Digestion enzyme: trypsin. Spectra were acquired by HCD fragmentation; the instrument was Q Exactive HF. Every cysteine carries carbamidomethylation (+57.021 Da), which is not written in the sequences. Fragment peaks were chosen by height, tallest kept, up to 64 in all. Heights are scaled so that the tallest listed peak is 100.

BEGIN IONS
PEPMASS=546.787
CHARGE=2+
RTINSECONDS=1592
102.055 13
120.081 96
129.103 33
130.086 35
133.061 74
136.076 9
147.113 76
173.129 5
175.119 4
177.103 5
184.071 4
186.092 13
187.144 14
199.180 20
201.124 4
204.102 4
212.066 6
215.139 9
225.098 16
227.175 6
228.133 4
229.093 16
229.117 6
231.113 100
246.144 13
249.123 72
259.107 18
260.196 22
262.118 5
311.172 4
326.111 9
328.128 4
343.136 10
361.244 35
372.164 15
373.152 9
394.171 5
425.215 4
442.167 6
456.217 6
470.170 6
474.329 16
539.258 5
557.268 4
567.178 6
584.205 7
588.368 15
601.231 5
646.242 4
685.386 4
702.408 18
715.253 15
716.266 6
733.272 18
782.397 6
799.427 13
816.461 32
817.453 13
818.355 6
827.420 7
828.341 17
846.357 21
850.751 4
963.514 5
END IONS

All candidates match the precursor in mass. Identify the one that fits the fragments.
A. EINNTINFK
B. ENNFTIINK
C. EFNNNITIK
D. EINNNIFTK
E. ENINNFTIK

C
Matched b and y fragment ions: 2 for A, 3 for B, 8 for C, 2 for D and 4 for E.

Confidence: 0.99
Interpreted peaks:
m/z 102.06: a1
m/z 120.08: imm. F
m/z 129.10: y1-18
m/z 130.09: y1-17
m/z 147.11: y1
m/z 187.14: int. IT-28
m/z 215.14: int. IT
m/z 228.13: int. NI
m/z 229.09: int. NN
m/z 249.12: a2
m/z 259.11: b2-18
m/z 260.20: y2
m/z 262.12: int. FN
m/z 343.14: int. NNN
m/z 361.24: y3
m/z 373.15: b3-18
m/z 456.22: int. NNNI
m/z 474.33: y4
m/z 588.37: y5
m/z 601.23: b5-18
m/z 685.39: y6-17
m/z 702.41: y6
m/z 799.43: y7-17
m/z 816.46: y7
m/z 963.51: y8